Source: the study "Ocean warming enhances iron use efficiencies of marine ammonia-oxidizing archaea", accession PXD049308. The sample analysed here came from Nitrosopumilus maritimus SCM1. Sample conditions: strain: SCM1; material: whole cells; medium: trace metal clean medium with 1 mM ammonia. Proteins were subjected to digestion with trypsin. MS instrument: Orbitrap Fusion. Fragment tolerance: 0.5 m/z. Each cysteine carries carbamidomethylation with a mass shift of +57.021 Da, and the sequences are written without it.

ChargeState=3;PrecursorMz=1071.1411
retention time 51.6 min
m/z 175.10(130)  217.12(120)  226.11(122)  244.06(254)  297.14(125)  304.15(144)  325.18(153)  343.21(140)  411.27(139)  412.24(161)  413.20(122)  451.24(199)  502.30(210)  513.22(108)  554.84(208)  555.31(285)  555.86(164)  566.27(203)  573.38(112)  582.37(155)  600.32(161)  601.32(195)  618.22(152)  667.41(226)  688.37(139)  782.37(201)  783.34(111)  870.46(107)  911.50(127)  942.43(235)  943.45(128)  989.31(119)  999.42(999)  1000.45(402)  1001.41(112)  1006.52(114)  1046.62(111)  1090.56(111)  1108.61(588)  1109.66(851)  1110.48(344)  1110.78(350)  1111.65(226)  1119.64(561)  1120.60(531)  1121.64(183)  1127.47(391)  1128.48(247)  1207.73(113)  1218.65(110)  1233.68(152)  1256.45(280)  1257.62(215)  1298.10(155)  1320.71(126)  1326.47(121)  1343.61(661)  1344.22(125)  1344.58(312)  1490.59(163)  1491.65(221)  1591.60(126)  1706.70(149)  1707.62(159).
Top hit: ENVSTSPFSGIVSTVDTFSEQGCDTDFER
Reliability: 99%
Chemical formula: C135H203N35O54S
Precursor error: +2.5 ppm
Bond coverage: 20 of 28
Source protein: Peptidase (Nmar_0467, A9A177)
Location: 213-241
Species: Nitrosopumilus maritimus
Measured neutral mass: 3210.401 Da
Labelled peaks:
m/z 175.10(130)[y1]  217.12(120)[?]  226.11(122)[b2-H2O or y3++]  244.06(254)[b2]  297.14(125)[?]  304.15(144)[y2]  325.18(153)[b3-H2O]  343.21(140)[b3]  411.27(139)[?]  412.24(161)[b4-H2O]  413.20(122)[?]  451.24(199)[y3]  502.30(210)[?]  513.22(108)[b5-H2O]  554.84(208)[?]  555.31(285)[?]  555.86(164)[?]  566.27(203)[y4]  573.38(112)[?]  582.37(155)[?]  600.32(161)[b6-H2O]  601.32(195)[b6-NH3]  618.22(152)[b6]  667.41(226)[y5]  688.37(139)[?]  782.37(201)[y6]  783.34(111)[y6 isotope]  870.46(107)[?]  911.50(127)[?]  942.43(235)[y7]  943.45(128)[y7 isotope]  989.31(119)[?]  999.42(999)[y8]  1000.45(402)[y8 isotope]  1001.41(112)[?]  1006.52(114)[b10]  1046.62(111)[?]  1090.56(111)[?]  1108.61(588)[?]  1109.66(851)[?]  1110.48(344)[?]  1110.78(350)[?]  1111.65(226)[?]  1119.64(561)[b11]  1120.60(531)[?]  1121.64(183)[?]  1127.47(391)[y9]  1128.48(247)[y9 isotope]  1207.73(113)[?]  1218.65(110)[b12]  1233.68(152)[?]  1256.45(280)[y10]  1257.62(215)[y10 isotope]  1298.10(155)[?]  1320.71(126)[?]  1326.47(121)[y11-NH3]  1343.61(661)[y11]  1344.22(125)[?]  1344.58(312)[?]  1490.59(163)[y12]  1491.65(221)[?]  1591.60(126)[y13]  1706.70(149)[y14]  1707.62(159)[y14 isotope].